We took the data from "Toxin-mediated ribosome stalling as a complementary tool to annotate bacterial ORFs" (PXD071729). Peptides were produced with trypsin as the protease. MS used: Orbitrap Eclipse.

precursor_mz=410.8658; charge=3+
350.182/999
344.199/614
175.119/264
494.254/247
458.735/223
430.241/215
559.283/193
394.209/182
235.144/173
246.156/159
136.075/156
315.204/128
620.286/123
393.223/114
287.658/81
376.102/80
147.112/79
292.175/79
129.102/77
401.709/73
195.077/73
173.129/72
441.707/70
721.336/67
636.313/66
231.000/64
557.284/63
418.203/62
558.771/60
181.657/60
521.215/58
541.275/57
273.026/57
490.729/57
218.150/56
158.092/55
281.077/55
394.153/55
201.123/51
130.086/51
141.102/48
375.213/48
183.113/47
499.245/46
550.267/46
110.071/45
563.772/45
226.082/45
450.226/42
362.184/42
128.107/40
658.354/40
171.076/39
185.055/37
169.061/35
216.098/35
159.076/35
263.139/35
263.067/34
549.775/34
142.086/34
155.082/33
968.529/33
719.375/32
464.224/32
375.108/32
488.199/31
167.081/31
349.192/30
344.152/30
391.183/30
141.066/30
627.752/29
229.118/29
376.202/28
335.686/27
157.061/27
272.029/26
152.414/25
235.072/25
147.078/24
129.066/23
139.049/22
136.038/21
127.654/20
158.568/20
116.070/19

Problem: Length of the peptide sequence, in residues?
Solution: Length: 10 residues.

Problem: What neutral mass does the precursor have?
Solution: 1229.576 Da = 3 × (m/z − 1.00728).

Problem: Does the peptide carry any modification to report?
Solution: No.

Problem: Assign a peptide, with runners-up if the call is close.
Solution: {"NEANDLRNER": "99%"}

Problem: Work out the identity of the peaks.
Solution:
158.092 y1-NH3
175.119 y1
216.098 a2
226.082 b2-H2O
287.658 y4++
335.686 y5-NH3++
344.199 y5++
401.709 y6++
418.203 y3
450.226 y7-NH3++
458.735 y7++
464.224 b8++
494.254 y8++
549.775 y9-H2O++
550.267 y9-NH3++
557.284 y4-NH3
558.771 y9++

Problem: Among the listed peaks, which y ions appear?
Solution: y1, y3, y4, y5, y6, y7, y8 and y9.

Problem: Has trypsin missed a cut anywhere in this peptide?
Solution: Number missed: 1, directly after R7.

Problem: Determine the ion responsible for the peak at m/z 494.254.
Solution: The m/z 494.254 peak is y8++, meaning the last 8 residues (ANDLRNER), charge 2+.